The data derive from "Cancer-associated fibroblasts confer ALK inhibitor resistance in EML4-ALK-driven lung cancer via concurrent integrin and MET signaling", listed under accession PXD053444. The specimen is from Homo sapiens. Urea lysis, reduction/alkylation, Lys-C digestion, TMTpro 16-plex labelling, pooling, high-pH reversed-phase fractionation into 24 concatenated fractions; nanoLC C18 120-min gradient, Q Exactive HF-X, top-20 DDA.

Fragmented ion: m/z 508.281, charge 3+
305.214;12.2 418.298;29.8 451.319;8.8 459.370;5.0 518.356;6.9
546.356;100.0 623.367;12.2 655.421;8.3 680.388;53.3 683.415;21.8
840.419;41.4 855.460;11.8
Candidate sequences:
* [TMTpro]-LQHC[Carbamidomethyl]GDGK[TMTpro]	99%
Calculated monoisotopic mass: 1521.8219 Da
Matched intensity: 95%
Bonds covered: 6 of 7
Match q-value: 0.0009
From protein: Proteasome activator complex subunit 4 (PSME4, Q14997)
Position in protein: 795-802
Observed mass: 1521.821 Da
Order not fixed by the main ion series: D6-G7
Fragment ions: 451.32 y1, 623.37 y3, 680.39 y4, 840.42 y5, 418.30 b1, 546.36 b2, 683.42 b3, 518.36 a2, 655.42 a3, 305.21 tag ion